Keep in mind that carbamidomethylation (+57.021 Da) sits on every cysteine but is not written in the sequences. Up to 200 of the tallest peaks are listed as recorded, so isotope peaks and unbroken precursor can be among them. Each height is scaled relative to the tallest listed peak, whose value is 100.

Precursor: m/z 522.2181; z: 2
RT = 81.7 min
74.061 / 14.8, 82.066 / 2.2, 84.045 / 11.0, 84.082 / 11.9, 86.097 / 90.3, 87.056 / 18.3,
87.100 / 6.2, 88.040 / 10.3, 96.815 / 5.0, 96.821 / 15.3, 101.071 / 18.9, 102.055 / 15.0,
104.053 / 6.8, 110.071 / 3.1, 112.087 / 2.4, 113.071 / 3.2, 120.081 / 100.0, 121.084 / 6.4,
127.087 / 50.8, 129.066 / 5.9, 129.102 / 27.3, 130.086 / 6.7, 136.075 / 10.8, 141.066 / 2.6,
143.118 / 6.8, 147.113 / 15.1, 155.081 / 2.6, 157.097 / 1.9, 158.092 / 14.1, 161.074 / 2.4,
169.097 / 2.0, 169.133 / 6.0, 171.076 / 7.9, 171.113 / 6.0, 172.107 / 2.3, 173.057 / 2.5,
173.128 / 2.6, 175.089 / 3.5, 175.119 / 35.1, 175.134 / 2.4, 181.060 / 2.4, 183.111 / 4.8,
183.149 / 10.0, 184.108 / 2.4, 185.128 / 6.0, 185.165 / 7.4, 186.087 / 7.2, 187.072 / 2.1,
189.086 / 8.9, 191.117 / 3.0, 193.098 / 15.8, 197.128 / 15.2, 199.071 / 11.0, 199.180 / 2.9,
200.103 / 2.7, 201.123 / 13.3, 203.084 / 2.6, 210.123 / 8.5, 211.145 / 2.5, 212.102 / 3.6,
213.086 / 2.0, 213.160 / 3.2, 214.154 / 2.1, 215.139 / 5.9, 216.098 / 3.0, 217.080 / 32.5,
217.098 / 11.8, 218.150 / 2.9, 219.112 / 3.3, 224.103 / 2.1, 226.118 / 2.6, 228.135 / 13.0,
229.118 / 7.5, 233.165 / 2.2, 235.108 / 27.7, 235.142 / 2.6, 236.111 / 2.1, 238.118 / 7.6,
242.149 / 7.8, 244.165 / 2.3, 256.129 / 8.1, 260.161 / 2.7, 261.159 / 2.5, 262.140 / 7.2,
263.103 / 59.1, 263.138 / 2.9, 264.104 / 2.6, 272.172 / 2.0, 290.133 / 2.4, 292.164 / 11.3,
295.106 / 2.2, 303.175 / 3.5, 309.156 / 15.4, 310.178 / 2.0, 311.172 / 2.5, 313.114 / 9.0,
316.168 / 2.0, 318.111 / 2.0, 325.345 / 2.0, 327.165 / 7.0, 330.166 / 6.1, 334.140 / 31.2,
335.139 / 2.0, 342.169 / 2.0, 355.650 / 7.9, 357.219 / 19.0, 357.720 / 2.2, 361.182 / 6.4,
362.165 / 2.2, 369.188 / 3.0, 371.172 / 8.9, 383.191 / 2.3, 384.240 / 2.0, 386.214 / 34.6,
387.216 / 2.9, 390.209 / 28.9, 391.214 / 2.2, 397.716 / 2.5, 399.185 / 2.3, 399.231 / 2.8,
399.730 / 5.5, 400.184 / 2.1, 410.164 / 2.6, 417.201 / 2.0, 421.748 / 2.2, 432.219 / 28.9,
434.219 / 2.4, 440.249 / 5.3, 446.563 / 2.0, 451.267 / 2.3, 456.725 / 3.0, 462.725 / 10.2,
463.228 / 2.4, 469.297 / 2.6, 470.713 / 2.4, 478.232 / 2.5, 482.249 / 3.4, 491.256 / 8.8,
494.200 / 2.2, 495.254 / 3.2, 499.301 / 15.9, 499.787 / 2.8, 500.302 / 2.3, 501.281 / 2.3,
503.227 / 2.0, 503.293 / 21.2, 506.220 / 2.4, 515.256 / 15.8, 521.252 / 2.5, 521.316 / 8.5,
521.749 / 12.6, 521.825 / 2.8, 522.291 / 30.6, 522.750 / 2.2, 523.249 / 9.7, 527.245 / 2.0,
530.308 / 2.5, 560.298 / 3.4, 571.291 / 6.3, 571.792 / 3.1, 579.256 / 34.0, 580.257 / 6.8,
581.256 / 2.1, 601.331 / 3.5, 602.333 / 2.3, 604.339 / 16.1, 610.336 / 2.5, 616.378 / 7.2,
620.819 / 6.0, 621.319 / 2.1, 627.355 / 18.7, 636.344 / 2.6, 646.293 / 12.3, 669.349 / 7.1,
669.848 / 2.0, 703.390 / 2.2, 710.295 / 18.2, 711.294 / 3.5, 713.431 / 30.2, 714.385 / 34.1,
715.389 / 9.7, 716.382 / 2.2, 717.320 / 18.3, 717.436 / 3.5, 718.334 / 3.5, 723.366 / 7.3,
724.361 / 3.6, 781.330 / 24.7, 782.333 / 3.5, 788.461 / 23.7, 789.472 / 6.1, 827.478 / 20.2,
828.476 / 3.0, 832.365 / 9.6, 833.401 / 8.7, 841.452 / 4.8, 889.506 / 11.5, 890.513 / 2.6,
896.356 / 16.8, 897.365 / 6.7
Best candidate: FDAMM[+15.9949]AADR - confident, 98%
Error: +0.4 ppm | Intensity explained: 28% | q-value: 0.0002
Peaks accounted for: 88.040 imm(D), 104.053 imm(M), 112.087 imm(R-17), 120.081 imm(F), 121.084 imm(F) isotope, 158.092 y1-17, 175.119 y1, 235.108 a2, 236.111 a2 isotope, 263.103 b2, 264.104 b2 isotope, 290.133 y5^2, 318.111 int(DAM), 334.140 b3, 335.139 b3 isotope, 355.650 y6^2, 361.182 y3, 432.219 y4, 515.256 y5-64, 579.256 y5, 580.257 y5 isotope, 581.256 y5 2nd isotope, 646.293 y6-64, 710.295 y6, 711.294 y6 isotope, 781.330 y7, 782.333 y7 isotope, 832.365 y8-64, 896.356 y8, 897.365 y8 isotope
Probable co-eluting peptide: TDLSQIPNR, charge 2, m/z 522.28; its peaks: 217.080 b2, 330.166 b3, 386.214 y3, 499.301 y4, 627.355 y5, 714.385 y6, 827.478 y7

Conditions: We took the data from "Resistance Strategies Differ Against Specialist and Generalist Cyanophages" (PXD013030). Experimental condition: organism: Synechococcus; treatment: uninfected. Digestion of the proteins employed trypsin. Peptides were fragmented with HCD and the spectra were recorded on Q Exactive.